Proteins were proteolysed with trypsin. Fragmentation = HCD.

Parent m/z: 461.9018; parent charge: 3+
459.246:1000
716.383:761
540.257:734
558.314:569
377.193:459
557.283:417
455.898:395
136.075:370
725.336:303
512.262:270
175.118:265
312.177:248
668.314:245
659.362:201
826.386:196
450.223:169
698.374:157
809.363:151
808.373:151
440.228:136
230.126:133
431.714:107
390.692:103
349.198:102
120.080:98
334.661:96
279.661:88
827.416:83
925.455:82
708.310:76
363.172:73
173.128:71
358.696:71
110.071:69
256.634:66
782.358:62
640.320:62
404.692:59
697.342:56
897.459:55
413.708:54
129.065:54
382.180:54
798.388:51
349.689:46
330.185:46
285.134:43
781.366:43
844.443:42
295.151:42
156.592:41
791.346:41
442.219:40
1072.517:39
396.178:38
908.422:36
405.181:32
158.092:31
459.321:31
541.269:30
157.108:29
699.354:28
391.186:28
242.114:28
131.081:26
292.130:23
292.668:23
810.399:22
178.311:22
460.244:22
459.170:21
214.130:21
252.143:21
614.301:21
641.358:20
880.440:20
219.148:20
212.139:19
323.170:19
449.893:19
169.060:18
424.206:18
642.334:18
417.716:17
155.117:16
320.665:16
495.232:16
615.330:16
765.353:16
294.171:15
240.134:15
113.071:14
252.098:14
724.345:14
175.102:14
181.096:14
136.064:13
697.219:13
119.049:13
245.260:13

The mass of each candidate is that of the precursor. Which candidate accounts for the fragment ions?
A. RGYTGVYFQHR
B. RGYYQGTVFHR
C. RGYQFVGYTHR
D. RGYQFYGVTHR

Answer: B

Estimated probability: 0.99
Ion assignments: y3+ = 459.246 | y6+ = 716.383 | b4+ = 540.257 | y4+ = 558.314 | b3+ = 377.193 | prec-H2O+++ = 455.898 | imm(Y) = 136.075 | b6+ = 725.336 | a4+ = 512.262 | y1+ = 175.118 | y2+ = 312.177 | b5+ = 668.314 | y5+ = 659.362 | b7+ = 826.386 | y6-H2O+ = 698.374 | b7-NH3+ = 809.363 | b7-H2O+ = 808.373 | y3++ = 230.126 | a3+ = 349.198 | imm(F) = 120.080 | b5++ = 334.661 | y4++ = 279.661 | y7-NH3+ = 827.416 | b8+ = 925.455 | b6-NH3+ = 708.310 | b6++ = 363.172 | y6++ = 358.696 | imm(H) = 110.071 | a5+ = 640.320 | b7-H2O++ = 404.692 | a6+ = 697.342 | a8+ = 897.459 | a7+ = 798.388 | y6-H2O++ = 349.689 | y5++ = 330.185 | internal-FH = 285.134 | y7+ = 844.443 | y2-NH3+ = 295.151 | y2++ = 156.592 | y3-NH3+ = 442.219 | b9+ = 1072.517 | b8-NH3+ = 908.422 | b7-NH3++ = 405.181 | y1-NH3+ = 158.092 | y1-H2O+ = 157.108 | y6-NH3+ = 699.354 | internal-YQ = 292.130 | b2+ = 214.130 | y10++ = 614.301 | y5-NH3+ = 642.334